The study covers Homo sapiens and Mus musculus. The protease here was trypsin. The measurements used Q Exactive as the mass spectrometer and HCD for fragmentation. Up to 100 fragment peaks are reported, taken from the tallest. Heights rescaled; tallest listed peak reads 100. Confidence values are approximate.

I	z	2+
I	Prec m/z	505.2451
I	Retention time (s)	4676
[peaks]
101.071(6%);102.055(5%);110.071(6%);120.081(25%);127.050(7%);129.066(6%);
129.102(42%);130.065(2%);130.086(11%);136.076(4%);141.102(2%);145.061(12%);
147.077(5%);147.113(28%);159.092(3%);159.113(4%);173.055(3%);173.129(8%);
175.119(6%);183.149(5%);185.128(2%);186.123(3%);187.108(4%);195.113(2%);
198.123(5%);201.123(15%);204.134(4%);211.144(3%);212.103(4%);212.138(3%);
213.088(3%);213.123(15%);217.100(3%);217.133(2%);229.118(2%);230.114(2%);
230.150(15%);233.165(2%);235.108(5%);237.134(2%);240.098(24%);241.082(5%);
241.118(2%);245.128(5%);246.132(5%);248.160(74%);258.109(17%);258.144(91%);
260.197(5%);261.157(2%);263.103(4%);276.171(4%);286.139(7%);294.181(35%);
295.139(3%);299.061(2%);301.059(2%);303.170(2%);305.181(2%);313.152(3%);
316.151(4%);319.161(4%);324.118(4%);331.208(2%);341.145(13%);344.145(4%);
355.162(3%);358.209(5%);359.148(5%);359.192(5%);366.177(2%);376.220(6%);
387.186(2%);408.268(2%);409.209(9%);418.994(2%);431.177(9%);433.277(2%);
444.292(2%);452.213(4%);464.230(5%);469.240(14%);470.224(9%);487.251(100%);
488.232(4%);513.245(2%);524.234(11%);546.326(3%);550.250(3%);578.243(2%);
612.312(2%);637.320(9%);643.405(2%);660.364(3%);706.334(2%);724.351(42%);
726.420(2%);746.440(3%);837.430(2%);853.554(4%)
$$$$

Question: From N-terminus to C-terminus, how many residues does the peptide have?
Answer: A total of 8 residues.

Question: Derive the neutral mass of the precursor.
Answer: 1008.476 Da; that is (m/z − 1.00728) times 2.

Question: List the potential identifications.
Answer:
* [Carbamidomethyl]-DLSLDDFK (0.85)

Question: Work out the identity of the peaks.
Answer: 120.081 = F immonium | 129.102 = y1-H2O | 130.086 = y1-NH3 | 145.061 = a1 | 147.113 = y1 | 173.055 = b1 | 258.144 = a2 | 276.171 = y2-H2O | 286.139 = b2 | 294.181 = y2 | 316.151 = int(SLD) | 319.161 = y5 2+ | 344.145 = int(LDD) | 355.162 = b3-H2O | 409.209 = y3 | 431.177 = int(SLDD) | 524.234 = y4 | 637.320 = y5 | 706.334 = y6-H2O | 724.351 = y6 | 837.430 = y7

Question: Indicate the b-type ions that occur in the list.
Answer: b1 and b2.

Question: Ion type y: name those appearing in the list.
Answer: y1, y2, y3, y4, y5, y6 and y7.

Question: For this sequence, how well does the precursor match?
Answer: Calculation gives m/z 505.2455, hence an error of -0.7 ppm.

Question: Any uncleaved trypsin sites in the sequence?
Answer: No missed cleavages.